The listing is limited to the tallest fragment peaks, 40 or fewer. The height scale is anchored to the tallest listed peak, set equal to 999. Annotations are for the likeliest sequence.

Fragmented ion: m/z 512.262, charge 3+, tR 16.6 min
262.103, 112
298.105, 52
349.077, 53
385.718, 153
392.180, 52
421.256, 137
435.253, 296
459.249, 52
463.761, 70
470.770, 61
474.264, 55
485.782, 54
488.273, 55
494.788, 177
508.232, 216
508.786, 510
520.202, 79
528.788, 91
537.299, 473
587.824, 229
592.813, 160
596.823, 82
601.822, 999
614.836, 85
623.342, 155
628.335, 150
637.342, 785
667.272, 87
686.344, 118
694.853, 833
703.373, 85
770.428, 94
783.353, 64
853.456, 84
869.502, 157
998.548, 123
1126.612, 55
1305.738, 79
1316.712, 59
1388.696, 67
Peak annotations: 262.103 = y2 +DQ, 770.428 = b6, 385.718 = b6^2+, 869.502 = b7 +V, 435.253 = b7^2+, 508.786 = b8^2+ +F, 537.299 = b9^2+ +G, 601.822 = b10^2+ +E, 637.342 = b11^2+ +A, 1388.696 = b12 +D, 694.853 = b12^2+, 998.548 = b8-H2O, 528.788 = b9-NH3^2+, 592.813 = b10-H2O^2+, 628.335 = b11-H2O^2+, 686.344 = b12-NH3^2+
Match: KRKQNDVFGEADQ (0.99)
Modifications: none
Monoisotopic mass: 1533.7536 Da
Bonds covered: 7 of 12
Taxon: Camelus dromedarius

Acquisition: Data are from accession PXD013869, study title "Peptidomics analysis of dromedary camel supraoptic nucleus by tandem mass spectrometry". Organism(s): Camelus dromedarius. Sample conditions: run type: fraction series; material: supraoptic nucleus; setting: summer; extract: aqueous 2,5-dihydroxybenzoic acid extract, C18 HPLC fraction. Sample preparation did not include digestion with a protease. Data were collected on impact HD.